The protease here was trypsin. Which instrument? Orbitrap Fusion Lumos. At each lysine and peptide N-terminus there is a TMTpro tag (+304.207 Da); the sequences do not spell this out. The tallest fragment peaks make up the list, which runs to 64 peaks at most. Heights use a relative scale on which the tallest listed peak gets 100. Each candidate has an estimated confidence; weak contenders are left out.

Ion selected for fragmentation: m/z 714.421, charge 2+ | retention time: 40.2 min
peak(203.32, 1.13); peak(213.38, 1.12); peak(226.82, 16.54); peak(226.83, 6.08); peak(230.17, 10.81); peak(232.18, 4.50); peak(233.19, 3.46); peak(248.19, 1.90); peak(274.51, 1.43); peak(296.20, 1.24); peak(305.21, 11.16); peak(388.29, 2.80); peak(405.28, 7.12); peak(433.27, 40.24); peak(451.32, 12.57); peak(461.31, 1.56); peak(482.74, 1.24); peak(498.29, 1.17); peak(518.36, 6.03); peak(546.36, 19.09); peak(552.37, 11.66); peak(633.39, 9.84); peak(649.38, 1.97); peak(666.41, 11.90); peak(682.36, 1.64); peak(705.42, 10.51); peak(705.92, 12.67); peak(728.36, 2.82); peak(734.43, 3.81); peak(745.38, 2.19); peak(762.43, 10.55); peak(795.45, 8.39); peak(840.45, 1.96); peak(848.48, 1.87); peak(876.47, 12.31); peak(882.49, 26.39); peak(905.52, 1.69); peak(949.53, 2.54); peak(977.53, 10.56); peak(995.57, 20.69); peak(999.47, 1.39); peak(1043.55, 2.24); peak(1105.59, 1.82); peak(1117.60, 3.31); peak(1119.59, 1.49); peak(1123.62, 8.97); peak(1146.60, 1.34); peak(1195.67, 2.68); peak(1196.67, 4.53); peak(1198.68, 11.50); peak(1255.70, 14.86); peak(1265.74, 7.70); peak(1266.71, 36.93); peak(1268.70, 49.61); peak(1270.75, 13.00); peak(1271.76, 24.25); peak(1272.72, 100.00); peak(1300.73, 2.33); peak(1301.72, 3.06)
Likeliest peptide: QISENTK (confidence 99%)
Elemental formula: C49[13C]14H108N12[15N]4O20
Calculated monoisotopic mass: 1426.8277 Da
Share of listed intensity explained: 42%
Cleavages seen: 6 of 6
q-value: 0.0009
Fragment ions: 451.32 = y1 +K; 552.37 = y2 +T; 666.41 = y3 +N; 795.45 = y4 +E; 882.49 = y5 +S; 995.57 = y6 +I; 498.29 = y6++; 433.27 = b1 +Q; 546.36 = b2 +I; 633.39 = b3 +S; 762.43 = b4 +E; 876.47 = b5 +N; 977.53 = b6 +T; 649.38 = y3-NH3; 405.28 = a1; 518.36 = a2; 734.43 = a4; 848.48 = a5; 949.53 = a6; 705.42 = precursor-H2O++; 305.21 = cleaved tag; 705.92 = precursor-H2O++ isotope